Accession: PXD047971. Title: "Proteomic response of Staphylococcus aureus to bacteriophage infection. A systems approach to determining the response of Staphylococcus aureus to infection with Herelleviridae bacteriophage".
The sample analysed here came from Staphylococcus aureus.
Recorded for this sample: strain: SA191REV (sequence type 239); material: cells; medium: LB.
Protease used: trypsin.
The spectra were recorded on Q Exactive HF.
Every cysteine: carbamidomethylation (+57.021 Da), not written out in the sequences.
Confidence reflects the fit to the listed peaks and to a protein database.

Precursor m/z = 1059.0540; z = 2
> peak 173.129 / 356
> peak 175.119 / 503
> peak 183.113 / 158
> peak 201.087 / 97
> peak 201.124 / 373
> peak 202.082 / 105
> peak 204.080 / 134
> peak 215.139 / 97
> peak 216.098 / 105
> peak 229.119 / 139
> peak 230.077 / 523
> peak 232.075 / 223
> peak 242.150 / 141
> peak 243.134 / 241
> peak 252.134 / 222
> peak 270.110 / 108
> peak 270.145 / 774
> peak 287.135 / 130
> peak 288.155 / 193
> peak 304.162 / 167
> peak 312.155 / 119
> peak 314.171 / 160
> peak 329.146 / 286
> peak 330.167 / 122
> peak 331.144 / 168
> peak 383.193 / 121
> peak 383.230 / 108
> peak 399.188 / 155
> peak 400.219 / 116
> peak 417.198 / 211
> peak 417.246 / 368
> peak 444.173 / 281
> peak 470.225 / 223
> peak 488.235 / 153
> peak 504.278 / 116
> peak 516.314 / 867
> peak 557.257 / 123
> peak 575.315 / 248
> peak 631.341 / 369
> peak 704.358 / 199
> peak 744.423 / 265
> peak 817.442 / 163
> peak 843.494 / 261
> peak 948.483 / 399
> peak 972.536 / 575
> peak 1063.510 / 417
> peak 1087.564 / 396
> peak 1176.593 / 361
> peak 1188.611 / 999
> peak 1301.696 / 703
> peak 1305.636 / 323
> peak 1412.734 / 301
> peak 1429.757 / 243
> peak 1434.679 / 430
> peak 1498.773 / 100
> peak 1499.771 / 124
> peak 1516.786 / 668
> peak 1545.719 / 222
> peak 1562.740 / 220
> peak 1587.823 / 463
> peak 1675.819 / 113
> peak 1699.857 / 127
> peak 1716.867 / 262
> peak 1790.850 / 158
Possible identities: {"ISSIEASQLTDEVIDVLER": "99%"}
PTMs: none
Monoisotopic mass: 2116.0899 Da
Mass error: +1.7 ppm
Share of listed intensity explained: 64%
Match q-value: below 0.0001
Labelled peaks:
m/z 173.129: a2+
m/z 175.119: y1+
m/z 183.113: b2-H2O+
m/z 201.087: int(EA)
m/z 201.124: b2+
m/z 215.139: int(LT)
m/z 216.098: int(SQ)
m/z 229.119: int(EV)
m/z 242.150: int(QL)
m/z 243.134: int(IE)
m/z 270.145: b3-H2O+
m/z 287.135: y2-NH3+
m/z 288.155: b3+
m/z 304.162: y2+
m/z 312.155: int(SIE-H2O)
m/z 314.171: int(IEA)
m/z 330.167: int(SIE)
m/z 383.230: b4-H2O+
m/z 400.219: y3-NH3+
m/z 417.198: int(SSIE)
m/z 417.246: y3+
m/z 516.314: y4+
m/z 631.341: y5+
m/z 744.423: y6+
m/z 843.494: y7+
m/z 972.536: y8+
m/z 1087.564: y9+
m/z 1188.611: y10+
m/z 1301.696: y11+
m/z 1412.734: y12-NH3+
m/z 1429.757: y12+
m/z 1498.773: y13-H2O+
m/z 1499.771: y13-NH3+
m/z 1516.786: y13+
m/z 1587.823: y14+
m/z 1716.867: y15+